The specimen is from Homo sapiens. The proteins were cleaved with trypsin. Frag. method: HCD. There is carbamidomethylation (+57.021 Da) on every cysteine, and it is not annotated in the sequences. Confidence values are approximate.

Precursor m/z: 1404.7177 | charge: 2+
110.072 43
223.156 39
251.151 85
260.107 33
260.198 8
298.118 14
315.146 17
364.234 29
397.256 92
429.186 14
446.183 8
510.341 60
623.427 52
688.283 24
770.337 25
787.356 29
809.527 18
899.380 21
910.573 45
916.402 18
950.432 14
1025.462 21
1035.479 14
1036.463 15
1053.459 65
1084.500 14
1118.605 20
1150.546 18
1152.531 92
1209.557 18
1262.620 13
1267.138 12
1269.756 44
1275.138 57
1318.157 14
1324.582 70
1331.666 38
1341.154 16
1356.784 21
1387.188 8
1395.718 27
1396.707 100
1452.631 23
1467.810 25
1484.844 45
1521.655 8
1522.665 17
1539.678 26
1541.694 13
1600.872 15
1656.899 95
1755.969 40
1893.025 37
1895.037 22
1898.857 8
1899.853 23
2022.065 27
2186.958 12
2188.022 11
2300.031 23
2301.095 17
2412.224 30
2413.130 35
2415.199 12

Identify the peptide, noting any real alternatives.
MQWQNVEHVGDQSPYVTSVILHIK (near certain)

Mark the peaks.
260.198  y2
397.256  y3
510.341  y4
623.427  y5
809.527  y7
910.573  y8
1269.756  y11
1356.784  y12
1484.844  y13
1656.899  y15
1755.969  y16
1893.025  y17
2022.065  y18
260.107  b2
446.183  b3
688.283  b5
787.356  b6
916.402  b7
1053.459  b8
1152.531  b9
1209.557  b10
1324.582  b11
1452.631  b12
1539.678  b13
770.337  b13(2+)
1898.857  b16
1331.666  b23(2+)
1467.810  y13-NH3
899.380  b7-NH3
1521.655  b13-H2O
1084.500  b19-H2O(2+)
1025.462  a8
1395.718  prec-H2O(2+)
223.156  internal LH-CO
251.151  internal LH
315.146  internal QW
364.234  internal ILH
429.186  internal WQN
110.072  Imm-H